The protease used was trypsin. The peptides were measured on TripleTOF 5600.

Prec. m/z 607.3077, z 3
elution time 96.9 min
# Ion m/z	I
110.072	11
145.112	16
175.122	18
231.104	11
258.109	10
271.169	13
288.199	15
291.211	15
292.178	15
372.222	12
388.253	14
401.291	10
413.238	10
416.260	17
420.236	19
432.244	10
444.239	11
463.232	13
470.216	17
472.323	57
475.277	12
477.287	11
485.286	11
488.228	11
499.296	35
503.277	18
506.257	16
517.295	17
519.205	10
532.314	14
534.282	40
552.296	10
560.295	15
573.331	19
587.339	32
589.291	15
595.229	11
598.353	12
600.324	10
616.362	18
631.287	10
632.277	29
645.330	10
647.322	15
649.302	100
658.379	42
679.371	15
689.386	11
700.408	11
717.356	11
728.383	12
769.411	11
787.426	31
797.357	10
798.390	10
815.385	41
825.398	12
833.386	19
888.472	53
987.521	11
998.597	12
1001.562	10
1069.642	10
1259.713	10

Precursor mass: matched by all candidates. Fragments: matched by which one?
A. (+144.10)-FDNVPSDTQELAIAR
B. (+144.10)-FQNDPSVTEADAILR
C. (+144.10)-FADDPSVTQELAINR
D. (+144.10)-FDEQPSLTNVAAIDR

B - (+144.10)-FQNDPSVTEADAILR. Matched b and y ions by option: 4 for A, 12 for B, 2 for C and 2 for D.

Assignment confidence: 99%
Labelled peaks: 649.302: b4; 472.323: y4; 888.472: y8; 658.379: y6; 815.385: b6-18; 534.282: b3; 787.426: y7; 632.277: b4-17; 420.236: b2; 833.386: b6; 175.122: y1; 288.199: y2; 292.178: b1; 769.411: y7-18; 631.287: b4-18; 413.238: DAIL internal; 258.109: ADA internal; 401.291: y3